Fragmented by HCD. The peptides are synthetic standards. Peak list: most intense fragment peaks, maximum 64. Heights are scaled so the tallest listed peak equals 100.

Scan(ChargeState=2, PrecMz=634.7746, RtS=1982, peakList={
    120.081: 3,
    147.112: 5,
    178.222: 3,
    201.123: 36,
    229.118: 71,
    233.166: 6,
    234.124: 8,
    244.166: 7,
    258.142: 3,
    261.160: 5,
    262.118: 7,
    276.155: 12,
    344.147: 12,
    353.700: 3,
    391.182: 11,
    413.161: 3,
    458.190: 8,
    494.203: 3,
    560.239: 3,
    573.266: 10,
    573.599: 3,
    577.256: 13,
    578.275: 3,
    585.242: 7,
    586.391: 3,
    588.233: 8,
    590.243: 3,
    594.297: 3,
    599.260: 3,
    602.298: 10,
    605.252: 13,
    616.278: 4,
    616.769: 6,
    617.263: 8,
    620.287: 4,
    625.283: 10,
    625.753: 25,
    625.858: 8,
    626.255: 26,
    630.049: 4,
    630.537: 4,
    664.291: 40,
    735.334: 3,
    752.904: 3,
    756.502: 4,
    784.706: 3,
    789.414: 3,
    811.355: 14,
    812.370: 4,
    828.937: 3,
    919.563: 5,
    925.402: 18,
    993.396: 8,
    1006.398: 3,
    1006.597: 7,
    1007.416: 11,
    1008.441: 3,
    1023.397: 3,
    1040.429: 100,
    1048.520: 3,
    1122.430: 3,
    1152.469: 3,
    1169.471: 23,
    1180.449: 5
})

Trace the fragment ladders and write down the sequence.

The 2+ precursor at m/z 634.7746 corresponds to a neutral mass of 1267.535 Da.

We read the y series from the C-terminus, starting from water plus a proton (19.018):
y1 147.112: +128.094 = K
y2 276.155: +129.043 = E
y3 391.182: +115.027 = D
y4 577.256: +186.074 = W
y5 664.291: +87.035 = S
y6 811.355: +147.064 = F
y7 925.402: +114.047 = N
y8 1040.429: +115.027 = D
y9 1169.471: +129.042 = E
Remainder from the last y ion to MH+: 99.07 = V

b series, N-terminal end first, starting from the mass of a proton (1.007):
b2 229.118: +228.111 = a gap that fits D + L/I, or E + V, or M + P (order open)
b3 344.147: +115.029 = D
b4 458.190: +114.043 = N
b5 605.252: +147.062 = F
b ion 993.396: +388.144 = a gap that this step does not resolve
b ion 1122.430: +129.034 = E
Going from the last b ion to the whole peptide (MH+ minus water): 128.10 = K

The spectrum is assigned to VEDNFSWDEK, calculated mass 1267.536 Da.

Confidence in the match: confident
Interpreted peaks: y8 (1040.429) | b2 (229.118) | y5 (664.291) | a2 (201.123) | p-NH3²⁺ (626.255) | y9 (1169.471) | y7 (925.402) | y6 (811.355) | y4 (577.256) | b5 (605.252) | b3 (344.147) | y2 (276.155) | y3 (391.182) | b8 (993.396) | int(NF-CO) (234.124) | b4 (458.190) | b5-NH3 (588.233) | int(NF) (262.118) | y9²⁺ (585.242) | y1 (147.112) | b9 (1122.430) | y4-NH3 (560.239) | y8-NH3 (1023.397) | y2-H2O (258.142) | imm(F) (120.081)